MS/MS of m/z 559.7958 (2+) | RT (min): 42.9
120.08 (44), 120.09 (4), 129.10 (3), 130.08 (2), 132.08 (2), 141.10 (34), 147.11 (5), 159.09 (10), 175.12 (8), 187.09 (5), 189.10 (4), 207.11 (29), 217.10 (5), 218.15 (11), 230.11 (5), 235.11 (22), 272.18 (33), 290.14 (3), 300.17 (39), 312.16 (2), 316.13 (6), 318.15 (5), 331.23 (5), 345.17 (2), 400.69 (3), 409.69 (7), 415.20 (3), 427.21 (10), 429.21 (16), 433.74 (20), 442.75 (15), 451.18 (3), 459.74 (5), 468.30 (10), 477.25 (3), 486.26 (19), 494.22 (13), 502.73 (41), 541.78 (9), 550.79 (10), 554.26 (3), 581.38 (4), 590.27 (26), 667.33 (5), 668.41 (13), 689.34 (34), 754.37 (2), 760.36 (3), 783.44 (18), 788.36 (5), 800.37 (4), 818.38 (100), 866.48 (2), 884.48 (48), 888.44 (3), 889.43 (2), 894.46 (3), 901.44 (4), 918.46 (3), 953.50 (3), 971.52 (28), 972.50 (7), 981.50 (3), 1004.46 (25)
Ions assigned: 147.11 = y1; 218.15 = y2; 331.23 = y3; 468.30 = y4; 581.38 = y5; 668.41 = y6; 783.44 = y7; 884.48 = y8; 442.75 = y8^2; 971.52 = y9; 486.26 = y9^2; 235.11 = b2; 451.18 = b4; 788.36 = b7; 901.44 = b8; 129.10 = y1-18; 130.08 = y1-17; 866.48 = y8-18; 433.74 = y8-18^2; 953.50 = y9-18; 477.25 = y9-18^2; 217.10 = b2-18; 318.15 = b3-18; 207.11 = a2; 760.36 = a7; 550.79 = p-18^2; 120.08 = imm(F)
ID: FSTDSLHIAK [almost certain]
Modifications: none; Chemical formula: C50H79N13O16; Theoretical neutral mass: 1117.5768 Da; Mass error: +0.2 ppm; Bonds covered: 9 of 9; Protein match: Pre-mRNA-splicing factor cwf3 (cwf3, Q9P7R9); Protein positions: 731-740; Protein's organism: Schizosaccharomyces pombe; Observed mass: 1117.577 Da; Order taken from the database: none

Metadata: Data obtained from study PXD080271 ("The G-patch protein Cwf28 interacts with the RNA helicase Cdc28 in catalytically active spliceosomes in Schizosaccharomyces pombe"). The biological source of the sample is Schizosaccharomyces pombe. Sample details: strain: h- cwf28-TAP::KanMX4; genotype: Cwf28 C-terminally TAP-tagged; material: tandem affinity purification eluate from cells; treatment: bait: Cwf28-TAP; medium: YE + 5S, 32 °C; extract: tandem affinity purification, tryptic digest. Protein digestion was performed with trypsin. The peptide ions were fragmented by HCD; the mass spectrometer was LTQ Orbitrap Elite.